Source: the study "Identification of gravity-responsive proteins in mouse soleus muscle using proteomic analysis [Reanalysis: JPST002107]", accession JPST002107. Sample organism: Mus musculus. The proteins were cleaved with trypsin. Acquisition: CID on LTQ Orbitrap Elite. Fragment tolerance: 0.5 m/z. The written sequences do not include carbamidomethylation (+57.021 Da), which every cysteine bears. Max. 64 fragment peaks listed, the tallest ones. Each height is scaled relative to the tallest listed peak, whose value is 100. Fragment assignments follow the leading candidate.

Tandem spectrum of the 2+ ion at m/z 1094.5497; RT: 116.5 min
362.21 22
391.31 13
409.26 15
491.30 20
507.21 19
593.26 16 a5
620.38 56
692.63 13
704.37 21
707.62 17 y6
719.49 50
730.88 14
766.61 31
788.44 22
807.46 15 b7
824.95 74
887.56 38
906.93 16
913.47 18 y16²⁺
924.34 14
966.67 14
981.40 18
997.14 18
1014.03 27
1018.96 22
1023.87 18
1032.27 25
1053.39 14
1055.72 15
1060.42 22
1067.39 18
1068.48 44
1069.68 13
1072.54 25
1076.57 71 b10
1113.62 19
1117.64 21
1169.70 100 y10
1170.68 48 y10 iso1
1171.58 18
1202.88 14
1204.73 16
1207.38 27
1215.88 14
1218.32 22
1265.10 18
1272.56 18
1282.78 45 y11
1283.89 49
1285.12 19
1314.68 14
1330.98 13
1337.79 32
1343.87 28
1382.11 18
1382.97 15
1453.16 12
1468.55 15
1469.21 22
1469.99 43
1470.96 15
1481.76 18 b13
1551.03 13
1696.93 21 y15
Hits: {"(+43.01)-ATFEEVSVLGFEEFDKAVK": "very weak, 35%"}
Neutral mass: 2187.085 Da